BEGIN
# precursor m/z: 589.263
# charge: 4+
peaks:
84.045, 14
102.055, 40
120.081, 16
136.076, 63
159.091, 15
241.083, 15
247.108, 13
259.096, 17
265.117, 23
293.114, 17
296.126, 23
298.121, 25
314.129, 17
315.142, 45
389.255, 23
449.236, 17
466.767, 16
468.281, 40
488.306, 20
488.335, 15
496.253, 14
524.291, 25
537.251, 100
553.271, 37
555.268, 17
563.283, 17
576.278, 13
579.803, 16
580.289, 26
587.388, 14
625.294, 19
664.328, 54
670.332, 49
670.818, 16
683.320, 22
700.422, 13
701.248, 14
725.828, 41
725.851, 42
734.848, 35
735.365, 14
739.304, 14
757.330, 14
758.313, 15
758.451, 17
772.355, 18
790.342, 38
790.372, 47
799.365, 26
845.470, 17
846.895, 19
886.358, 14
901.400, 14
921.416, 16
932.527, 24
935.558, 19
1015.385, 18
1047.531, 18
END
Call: WQPDTEEEYEDSSGNVVNKK
Estimated confidence: firm, 99%
Mods: none; Molecular formula: C100H148N26O40; Calculated mass: 2353.0346 Da; Bonds covered: 10 of 19; From protein: Splicing factor 3A subunit 3 (SF3A3, Q12874); Location: 471-490; Species: Homo sapiens; Measured neutral mass: 2353.023 Da
What each peak is:
84.045  immonium E-H2O
102.055  immonium E
136.076  immonium Y
159.091  immonium W
298.121  b2-NH3
315.142  b2
389.255  y3
466.767  y9^2
580.289  y11-NH3^2
587.388  y5
670.332  y12^2
725.851  y13-H2O^2
734.848  y13^2
739.304  b6-H2O
757.330  b6
758.451  y7
790.372  y14-H2O^2
799.365  y14^2
845.470  y8
886.358  b7
932.527  y9
1015.385  b8
1047.531  y10

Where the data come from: Sampled organism(s): Homo sapiens. Sample conditions: material: induced pluripotent stem cells; strain: 32R1-P32. Proteins were digested with trypsin. Mass spectrometer: TripleTOF 5600.